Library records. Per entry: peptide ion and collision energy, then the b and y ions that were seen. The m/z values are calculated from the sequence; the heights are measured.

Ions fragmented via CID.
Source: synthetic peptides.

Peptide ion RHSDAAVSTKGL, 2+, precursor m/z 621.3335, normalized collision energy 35
189.123;1 y2+, 294.167;3 b2+, 317.218;19 y3+, 319.654;4 b6++, 338.205;1 y7++, 369.188;9 b7++
418.266;8 y4+, 431.237;1 y9++, 463.228;3 b9++, 496.226;41 b4+, 505.298;24 y5+, 527.275;35 b10++
555.786;45 b11++, 567.263;10 b5+, 604.366;37 y6+, 638.300;20 b6+, 675.404;3 y7+, 737.369;100 b7+
746.441;31 y8+, 824.401;30 b8+, 861.468;2 y9+, 925.449;54 b9+, 948.500;5 y10+, 1053.544;3 b10+
1085.559;3 y11+

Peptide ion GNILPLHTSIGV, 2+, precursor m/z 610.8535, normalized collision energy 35
172.072;1 b2+, 175.108;1 y2+, 285.156;24 b3+, 288.192;2 y3+, 307.169;1 y6++, 363.711;1 y7++
373.221;1 b7++, 375.224;1 y4+, 398.240;19 b4+, 412.237;1 y8++, 467.261;3 b9++, 468.779;2 y9++
476.271;1 y5+, 523.803;8 b10++, 525.321;4 y10++, 552.314;18 b11++, 582.343;2 y11++, 613.330;1 y6+
726.414;1 y7+, 745.436;3 b7+, 823.467;100 y8+, 846.483;1 b8+, 933.515;8 b9+, 936.551;23 y9+
1046.599;23 b10+, 1049.635;2 y10+, 1103.621;2 b11+

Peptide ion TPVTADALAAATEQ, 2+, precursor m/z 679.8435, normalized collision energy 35
276.119;12 y2+, 298.176;4 b3+, 377.167;52 y3+, 399.224;2 b4+, 448.204;64 y4+, 470.261;4 b5+
519.241;54 y5+, 585.288;5 b6+, 590.278;46 y6+, 656.325;12 b7+, 703.362;12 y7+, 769.409;50 b8+
774.399;3 y8+, 840.446;55 b9+, 889.426;6 y9+, 911.483;95 b10+, 960.463;2 y10+, 982.520;100 b11+
1061.511;9 y11+, 1083.568;31 b12+, 1160.579;1 y12+, 1212.611;47 b13+

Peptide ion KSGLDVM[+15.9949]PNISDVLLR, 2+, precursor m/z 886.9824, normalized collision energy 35
273.156;1 b3+, 288.203;11 y2+, 386.240;17 b4+, 401.287;8 y3+, 465.274;3 y8++, 500.355;29 y4+
501.267;44 b5+, 536.279;4 b10++, 587.318;26 y10++, 600.335;24 b6+, 615.382;5 y5+, 636.853;4 y11++
637.308;4 b12++, 694.366;13 y12++, 702.414;22 y6+, 743.385;21 b14++, 747.371;25 b7+, 750.908;19 y13++
779.419;12 y14++, 815.499;20 y7+, 822.935;34 y15++, 844.423;56 b8+, 929.541;8 y8+, 958.466;49 b9+
1026.594;100 y9+, 1071.550;10 b10+, 1158.582;4 b11+, 1173.630;37 y10+, 1272.698;45 y11+, 1273.609;51 b12+
1372.678;3 b13+, 1387.725;8 y12+, 1485.762;5 b14+, 1500.809;3 y13+, 1557.830;3 y14+, 1598.846;10 b15+
1644.863;4 y15+

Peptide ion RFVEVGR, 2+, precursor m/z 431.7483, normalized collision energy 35
175.119;25 y1+, 232.140;4 y2+, 266.648;1 b4++, 280.164;1 y5++, 304.177;4 b2+, 316.182;1 b5++
331.209;98 y3+, 353.698;1 y6++, 403.245;14 b3+, 460.251;10 y4+, 532.288;100 b4+, 559.320;32 y5+
631.356;31 b5+, 688.378;39 b6+, 706.388;65 y6+

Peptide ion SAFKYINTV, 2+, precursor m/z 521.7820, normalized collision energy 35
159.076;9 b2+, 219.134;19 y2+, 299.155;1 b5++, 306.145;12 b3+, 333.177;37 y3+, 369.213;1 y6++
412.719;3 b7++, 434.240;30 b4+, 442.747;28 y7++, 446.261;5 y4+, 463.243;100 b8++, 478.266;2 y8++
597.303;8 b5+, 609.324;23 y5+, 710.387;92 b6+, 737.419;18 y6+, 824.430;36 b7+, 884.488;51 y7+
925.478;26 b8+, 955.525;1 y8+

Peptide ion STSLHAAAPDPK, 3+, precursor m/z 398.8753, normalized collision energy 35
147.113;1 y1+, 180.100;1 y3++, 189.087;12 b2+, 228.626;1 y4++, 244.166;100 y2+, 263.635;1 b5++
264.145;1 y5++, 276.119;1 b3+, 299.153;1 b6++, 299.663;1 y6++, 335.182;2 y7++, 359.193;1 y3+
370.190;3 b8++, 389.203;1 b4+, 403.711;1 y8++, 418.717;1 b9++, 456.245;4 y4+, 460.253;4 y9++
476.230;38 b10++, 503.769;60 y10++, 526.262;1 b5+, 527.282;3 y5+, 554.293;2 y11++, 597.299;1 b6+
598.320;1 y6+, 668.336;4 b7+, 669.357;2 y7+, 739.373;26 b8+, 806.416;1 y8+, 836.426;1 b9+
951.453;1 b10+

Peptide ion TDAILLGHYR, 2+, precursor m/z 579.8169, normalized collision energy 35
175.119;2 y1+, 217.082;15 b2+, 288.119;34 b3+, 323.177;2 y5++, 338.182;13 y2+, 379.719;8 y6++
401.203;21 b4+, 411.229;2 b8++, 436.261;10 y7++, 471.780;45 y8++, 475.241;15 y3+, 492.761;1 b9++
514.287;22 b5+, 529.293;6 y9++, 532.263;100 y4+, 627.371;11 b6+, 645.347;74 y5+, 684.393;3 b7+
758.431;86 y6+, 821.452;9 b8+, 871.515;11 y7+, 942.552;7 y8+, 984.515;5 b9+, 1057.579;1 y9+

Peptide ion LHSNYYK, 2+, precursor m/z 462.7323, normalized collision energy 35
147.113;3 y1+, 251.150;53 b2+, 294.145;1 y4++, 310.176;7 y2+, 337.661;1 y5++, 338.182;3 b3+
389.680;1 b6++, 406.190;69 y6++, 452.225;3 b4+, 473.239;2 y3+, 587.282;9 y4+, 615.289;8 b5+
674.314;100 y5+, 778.352;10 b6+, 811.373;6 y6+

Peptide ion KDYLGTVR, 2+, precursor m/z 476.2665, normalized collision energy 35
175.119;4 y1+, 244.129;8 b2+, 260.642;1 b4++, 274.187;1 y2+, 289.153;1 b5++, 354.706;1 y6++
375.235;3 y3+, 389.211;3 b7++, 407.193;6 b3+, 412.219;1 y7++, 432.257;41 y4+, 520.277;6 b4+
545.341;23 y5+, 577.298;1 b5+, 678.346;1 b6+, 708.404;58 y6+, 777.414;4 b7+, 823.431;100 y7+

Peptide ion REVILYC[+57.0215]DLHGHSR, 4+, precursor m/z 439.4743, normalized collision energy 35
143.579;1 b2++, 175.119;1 y1+, 193.113;1 b3++, 198.435;1 y5+++, 200.109;1 y3++, 228.619;1 y4++
236.130;1 y6+++, 249.655;3 b4++, 262.151;1 y2+, 274.472;1 y7+++, 286.151;1 b2+, 297.149;1 y5++
306.197;8 b5++, 327.815;4 y8+++, 353.691;4 y6++, 385.219;18 b3+, 387.729;6 b6++, 399.210;1 y3+
411.204;5 y7++, 419.865;26 y10+++, 433.889;3 b10+++, 452.896;1 b11+++, 456.231;1 y4+, 457.559;1 y11+++
467.744;1 b7++, 490.582;1 y12+++, 491.220;35 y8++, 498.303;46 b4+, 498.582;46 b12+++, 525.258;1 b8++
527.593;1 b13+++, 533.596;1 y13+++, 572.751;100 y9++, 581.800;1 b9++, 593.290;1 y5+, 611.388;22 b5+
629.293;46 y10++, 650.329;1 b10++, 685.835;1 y11++, 706.374;1 y6+, 735.370;1 y12++, 747.370;1 b12++
774.451;2 b6+, 821.401;1 y7+, 934.482;1 b7+, 981.432;1 y8+, 1049.508;1 b8+